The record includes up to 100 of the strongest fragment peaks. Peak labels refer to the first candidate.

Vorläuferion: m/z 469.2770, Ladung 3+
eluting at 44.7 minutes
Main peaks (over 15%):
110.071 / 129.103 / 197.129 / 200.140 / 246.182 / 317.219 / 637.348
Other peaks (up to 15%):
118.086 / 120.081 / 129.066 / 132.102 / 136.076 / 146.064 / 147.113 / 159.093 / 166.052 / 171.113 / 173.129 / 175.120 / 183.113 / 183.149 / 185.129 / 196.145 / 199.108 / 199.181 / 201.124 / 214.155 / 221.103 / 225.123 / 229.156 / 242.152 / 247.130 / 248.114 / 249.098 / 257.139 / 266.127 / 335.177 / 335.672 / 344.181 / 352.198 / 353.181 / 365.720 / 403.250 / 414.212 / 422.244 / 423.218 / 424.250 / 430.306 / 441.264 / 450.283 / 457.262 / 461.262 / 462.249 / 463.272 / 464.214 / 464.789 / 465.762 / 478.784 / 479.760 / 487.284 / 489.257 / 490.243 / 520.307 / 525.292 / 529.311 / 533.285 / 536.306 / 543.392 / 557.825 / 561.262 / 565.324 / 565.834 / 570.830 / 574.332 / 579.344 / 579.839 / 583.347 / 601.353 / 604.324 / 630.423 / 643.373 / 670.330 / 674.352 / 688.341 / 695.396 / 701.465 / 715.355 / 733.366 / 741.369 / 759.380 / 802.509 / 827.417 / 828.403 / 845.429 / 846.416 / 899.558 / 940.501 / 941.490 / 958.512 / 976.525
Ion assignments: y1 +V = 118.086, y2 +K = 246.182, y3 +A = 317.219, y4 +I = 430.306, y5 +L = 543.392, y6 +S = 630.423, y7 +A = 701.465, y8 +T = 802.509, y9 +P = 899.558, y9++ = 450.283, b2 +QI = 242.152, b5 +QHP = 604.324, b6++ +T = 353.181, b9 +ASL = 976.525, y2-NH3 = 229.156, y11-NH3++ = 574.332, b2-NH3 = 225.123, b3-H2O = 352.198, b4-H2O = 489.257, b4-NH3 = 490.243, b6-NH3 = 688.341, b6-H2O++ = 344.181, b7-NH3 = 759.380, b8-H2O = 845.429, b8-NH3 = 846.416, b8-H2O++ = 423.218, b9-H2O = 958.512, b9-H2O++ = 479.760, b10-H2O++ = 536.306, a2 = 214.155, precursor-H2O+++ = 463.272, int(PTASLI) = 583.347, immonium H = 110.071
Sequences that fit: {"QIQHPTASLIAKV": 0.99}
PTMs: none | Calculated mass: 1404.8089 Da | Error: +0.2 ppm | Matched intensity: 35% | Bond coverage: 10 of 12 | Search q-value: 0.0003 | Order not fixed by the main ion series: Q1-I2, Q3-H4

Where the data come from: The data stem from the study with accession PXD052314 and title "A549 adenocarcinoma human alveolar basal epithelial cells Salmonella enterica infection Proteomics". The study covers Escherichia coli and Homo sapiens. Sample details: strain: A549; material: cells. Which protease was used? None; the peptides were measured undigested. Peptides were fragmented with HCD and the spectra were recorded on Orbitrap Exploris 480.